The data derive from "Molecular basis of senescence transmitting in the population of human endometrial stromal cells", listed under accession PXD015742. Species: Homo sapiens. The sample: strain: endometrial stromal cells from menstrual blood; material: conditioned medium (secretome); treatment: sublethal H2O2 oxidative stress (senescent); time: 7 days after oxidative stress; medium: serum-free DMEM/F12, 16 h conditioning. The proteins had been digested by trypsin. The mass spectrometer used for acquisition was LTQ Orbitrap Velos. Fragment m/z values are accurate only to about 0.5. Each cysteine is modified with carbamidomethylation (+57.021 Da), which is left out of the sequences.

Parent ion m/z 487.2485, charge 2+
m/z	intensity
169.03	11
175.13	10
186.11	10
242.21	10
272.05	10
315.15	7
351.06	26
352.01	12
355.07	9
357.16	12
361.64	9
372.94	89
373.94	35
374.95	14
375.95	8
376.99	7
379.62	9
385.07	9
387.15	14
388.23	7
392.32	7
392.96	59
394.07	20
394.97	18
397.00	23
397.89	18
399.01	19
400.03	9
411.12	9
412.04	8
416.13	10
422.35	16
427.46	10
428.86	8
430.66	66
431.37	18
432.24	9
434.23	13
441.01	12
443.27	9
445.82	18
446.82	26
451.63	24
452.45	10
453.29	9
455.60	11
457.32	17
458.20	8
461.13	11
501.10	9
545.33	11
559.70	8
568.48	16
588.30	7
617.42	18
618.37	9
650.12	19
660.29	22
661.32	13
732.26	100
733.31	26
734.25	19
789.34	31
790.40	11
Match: IKDCGQPR
How sure: very high, 99%
Theoretical neutral mass: 972.4811 Da
Explained intensity: 25%
Bonds covered: 6 of 7
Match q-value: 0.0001
Protein match: Complement C1r subcomponent (C1R, P00736)
Protein positions: 373-380
Stretches of unproven order: G5-Q6
Fragment assignments: [(175.13, "y(1)"), (242.21, "b(2)"), (272.05, "y(2)"), (357.16, "b(3)"), (430.66, "y(7)^2"), (457.32, "y(4)"), (617.42, "y(5)"), (618.37, "y(5) 13C"), (732.26, "y(6)"), (733.31, "y(6) 13C")]